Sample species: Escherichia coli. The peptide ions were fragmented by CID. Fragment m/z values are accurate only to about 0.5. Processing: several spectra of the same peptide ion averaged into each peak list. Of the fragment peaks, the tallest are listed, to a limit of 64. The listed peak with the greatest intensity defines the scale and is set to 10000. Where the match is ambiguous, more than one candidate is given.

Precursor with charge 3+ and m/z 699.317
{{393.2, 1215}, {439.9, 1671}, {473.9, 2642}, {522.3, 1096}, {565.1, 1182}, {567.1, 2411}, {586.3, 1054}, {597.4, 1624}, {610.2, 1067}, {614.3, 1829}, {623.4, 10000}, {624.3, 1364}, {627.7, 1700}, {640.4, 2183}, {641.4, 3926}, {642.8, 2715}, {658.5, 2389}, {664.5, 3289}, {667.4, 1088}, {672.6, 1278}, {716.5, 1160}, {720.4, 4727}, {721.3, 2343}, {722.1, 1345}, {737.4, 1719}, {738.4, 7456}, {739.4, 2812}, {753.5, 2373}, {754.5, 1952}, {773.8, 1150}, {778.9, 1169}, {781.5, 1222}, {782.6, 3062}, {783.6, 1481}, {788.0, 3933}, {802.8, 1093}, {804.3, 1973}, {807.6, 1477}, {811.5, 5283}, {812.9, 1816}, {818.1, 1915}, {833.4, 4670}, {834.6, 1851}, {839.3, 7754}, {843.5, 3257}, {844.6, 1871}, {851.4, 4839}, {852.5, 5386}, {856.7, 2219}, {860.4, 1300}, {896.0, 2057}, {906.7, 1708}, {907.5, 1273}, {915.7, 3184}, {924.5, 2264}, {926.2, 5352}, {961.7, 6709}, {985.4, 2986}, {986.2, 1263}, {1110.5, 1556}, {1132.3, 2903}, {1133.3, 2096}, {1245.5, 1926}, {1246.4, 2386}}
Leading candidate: M(ox)TPFM(ox)TEDFLLDTEFAR
Assignment confidence: confident
Could also be: none found
Elemental formula: C93H138N20O31S2 | Share of listed intensity explained: 44% | Protein: Uronate isomerase (uxaC, P0A8G3) | Protein positions: 1-17 | Taxon: Escherichia coli | Residues whose order the peaks leave open: M1-T2, P3-F4, T6-D8
Peaks accounted for: 393.2 y3, 522.3 y4, 567.1 b9 2+, 614.3 y10 2+ or b10-H2O 2+, 623.4 y5 or b10 2+, 640.4 b5, 737.4 b12 2+, 738.4 y6, 739.4 y6 M+1, 788.0 b13 2+, 802.8 y13 2+, 843.5 b14-H2O 2+, 851.4 y7, 852.5 b14 2+, 924.5 y15 2+, 926.2 b15 2+, 961.7 b16 2+, 985.4 b8, 1132.3 b9, 1133.3 b9 M+1, 1245.5 b10